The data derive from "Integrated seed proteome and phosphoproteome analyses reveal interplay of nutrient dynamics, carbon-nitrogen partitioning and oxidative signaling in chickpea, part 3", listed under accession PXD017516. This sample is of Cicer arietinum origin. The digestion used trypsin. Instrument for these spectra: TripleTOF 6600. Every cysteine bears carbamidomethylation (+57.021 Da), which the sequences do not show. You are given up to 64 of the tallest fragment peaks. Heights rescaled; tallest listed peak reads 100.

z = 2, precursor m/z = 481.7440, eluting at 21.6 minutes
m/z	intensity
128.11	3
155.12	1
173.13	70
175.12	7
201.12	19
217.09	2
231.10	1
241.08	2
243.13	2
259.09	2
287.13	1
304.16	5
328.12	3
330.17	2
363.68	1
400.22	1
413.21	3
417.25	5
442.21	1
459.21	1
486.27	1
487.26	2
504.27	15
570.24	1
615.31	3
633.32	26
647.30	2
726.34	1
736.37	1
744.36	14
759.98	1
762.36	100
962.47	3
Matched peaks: 173.13 = a2, 175.12 = y1, 201.12 = b2, 231.10 = internal-EE-CO, 241.08 = internal-EE-H2O, 259.09 = internal-EE, 287.13 = y2-NH3, 304.16 = y2, 330.17 = b3, 400.22 = y3-NH3, 417.25 = y3, 459.21 = b4, 486.27 = y4-H2O, 487.26 = y4-NH3, 504.27 = y4, 615.31 = y5-H2O, 633.32 = y5, 744.36 = y6-H2O, 762.36 = y6
Proposed sequence: SIEESLER
Assignment confidence: 99%
Modified residues: none; Monoisotopic mass: 961.4716 Da; Precursor error: +1.9 ppm; Explained intensity: 91%; Backbone bonds with an ion: 6 of 7; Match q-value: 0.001; From protein: L-galactose dehydrogenase (LOC101495571, A0A1S2YHH3); Location: 121-128; Taxon: Cicer arietinum